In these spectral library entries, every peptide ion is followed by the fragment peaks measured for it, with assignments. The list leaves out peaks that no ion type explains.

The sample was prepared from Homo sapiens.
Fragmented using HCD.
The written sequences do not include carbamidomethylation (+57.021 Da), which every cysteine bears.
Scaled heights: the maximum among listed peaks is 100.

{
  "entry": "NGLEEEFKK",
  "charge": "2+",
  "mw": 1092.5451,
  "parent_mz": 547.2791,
  "moz": [129.102,144.076,147.113,172.072,257.160,268.128,285.155,422.274,461.748,490.259,538.276,538.767,551.318,680.358,809.402,922.491,947.447,979.504],
  "ab": [11.3,7.9,19.7,35.0,7.5,4.2,40.8,4.3,11.1,38.2,15.6,100.0,7.6,26.3,92.6,17.1,4.6,9.4],
  "ann": ["y1-H2O","a2","y1","b2","a3","b3-NH3","b3","y3","y7++","y8++","p-H2O++","p-NH3++","y4","y5","y6","y7","b8","y8"]
}
Assignment confidence: 0.99

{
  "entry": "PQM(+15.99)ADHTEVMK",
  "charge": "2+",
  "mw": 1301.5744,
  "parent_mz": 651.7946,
  "moz": [110.071,129.102,130.086,147.113,198.123,226.118,278.153,373.154,377.221,463.687,513.222,559.218,594.264,594.757,603.268,607.312,619.795,642.791,744.370,926.365,930.435,961.431,1013.473,1025.432,1077.466],
  "ab": [10.9,26.4,20.0,36.7,24.3,92.2,44.4,18.4,21.4,43.4,45.5,15.9,28.0,39.9,17.4,14.6,100.0,17.1,27.9,12.0,28.0,17.4,47.3,22.1,49.5],
  "ann": ["H immonium","y1-H2O","y1-NH3","y1","a2","b2","y2","b3","y3","b8++","b9++","b5","y10-H2O++","y10-NH3++","y10++","y5","p-CH4SO++","p-H2O++","y6","b8","y8","b9-CH4SO","y9-CH4SO","b9","y9"]
}
Assignment confidence: 0.99

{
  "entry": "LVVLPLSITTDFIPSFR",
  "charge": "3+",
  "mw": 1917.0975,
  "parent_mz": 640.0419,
  "moz": [120.082,173.128,175.120,183.150,185.165,201.123,211.145,213.161,253.640,280.168,298.177,312.229,397.320,409.217,425.311,489.249,506.274,512.311,619.363,635.453,704.479,722.480,766.426,881.447,982.505,1083.548,1283.674],
  "ab": [34.4,3.4,4.7,5.1,37.1,2.8,4.9,34.4,14.8,4.7,8.9,24.0,3.7,5.0,4.6,4.3,100.0,3.3,18.8,3.1,3.9,11.3,23.0,20.6,20.9,16.4,3.8],
  "ann": ["F immonium","int(LS-CO)","y1","int(LP-CO)","a2","int(LS)","int(LP)","b2","y4++","int(PLS-H2O)","int(PLS)","b3","a4","y3","b4","y4-NH3","y4","int(PLSIT)","y5","b6","b7-H2O","b7","y6","y7","y8","y9","y11"]
}
Assignment confidence: 0.99